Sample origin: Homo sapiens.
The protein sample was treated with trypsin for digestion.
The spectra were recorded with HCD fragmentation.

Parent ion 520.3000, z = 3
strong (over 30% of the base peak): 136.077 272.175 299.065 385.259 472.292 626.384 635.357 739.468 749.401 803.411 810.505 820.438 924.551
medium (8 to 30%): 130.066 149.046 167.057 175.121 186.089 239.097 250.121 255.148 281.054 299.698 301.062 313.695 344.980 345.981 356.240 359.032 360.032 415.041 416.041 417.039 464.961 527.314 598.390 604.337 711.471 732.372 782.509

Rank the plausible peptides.
VARLWIANYSLPR, 99%

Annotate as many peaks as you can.
m/z 472.29: y4+
m/z 626.38: b5+
m/z 749.40: y6+
m/z 635.36: y5+
m/z 739.47: b6+
m/z 385.26: y3+
m/z 272.18: y2+
m/z 803.41: y7-NH3+
m/z 136.08: imm(Y)
m/z 924.55: b8+
m/z 820.44: y7+
m/z 810.51: b7+
m/z 255.15: y2-NH3+
m/z 711.47: a6+
m/z 732.37: y6-NH3+
m/z 313.70: b5++
m/z 175.12: y1+
m/z 598.39: a5+
m/z 527.31: internal-ARLW
m/z 186.09: internal-AN
m/z 782.51: a7+

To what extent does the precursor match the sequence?
With a calculated m/z of 520.2999, the error comes to +0.1 ppm.

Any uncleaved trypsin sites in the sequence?
1 left uncut: after R3.

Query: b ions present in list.
b5, b6, b7 and b8.